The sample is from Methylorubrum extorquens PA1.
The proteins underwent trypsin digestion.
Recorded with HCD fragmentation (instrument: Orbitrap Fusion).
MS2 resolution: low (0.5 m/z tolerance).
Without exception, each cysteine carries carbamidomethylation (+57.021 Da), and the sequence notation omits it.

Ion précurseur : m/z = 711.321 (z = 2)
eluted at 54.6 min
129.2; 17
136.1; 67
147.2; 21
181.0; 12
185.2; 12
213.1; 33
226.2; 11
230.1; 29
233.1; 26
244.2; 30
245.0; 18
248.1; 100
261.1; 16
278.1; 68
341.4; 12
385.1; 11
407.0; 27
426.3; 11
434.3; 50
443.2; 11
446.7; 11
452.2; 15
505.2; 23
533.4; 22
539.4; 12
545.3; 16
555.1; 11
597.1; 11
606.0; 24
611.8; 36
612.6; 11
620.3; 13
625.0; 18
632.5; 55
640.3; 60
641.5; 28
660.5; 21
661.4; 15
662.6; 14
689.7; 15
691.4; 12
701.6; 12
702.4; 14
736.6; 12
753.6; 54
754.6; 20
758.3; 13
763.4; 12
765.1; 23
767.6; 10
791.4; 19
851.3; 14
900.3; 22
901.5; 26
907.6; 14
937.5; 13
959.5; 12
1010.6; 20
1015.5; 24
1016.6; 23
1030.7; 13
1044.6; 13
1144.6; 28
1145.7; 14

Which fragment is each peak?
278.1 (b2); 640.3 (y5); 753.6 (y6); 434.3 (y3-18); 641.5 (y5 isotope); 1144.6 (y9); 407.0 (b3); 1015.5 (y8); 505.2 (b4-17); 900.3 (y7); 754.6 (y6 isotope); 261.1 (b2-17); 452.2 (y3); 1145.7 (y9 isotope); 702.4 (prec-18^2); 539.4 (y4)

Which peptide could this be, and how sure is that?
YNEDFLTSNYR
Confidence in the match: 0.99

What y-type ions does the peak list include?
y3, y4, y5, y6, y7, y8 and y9.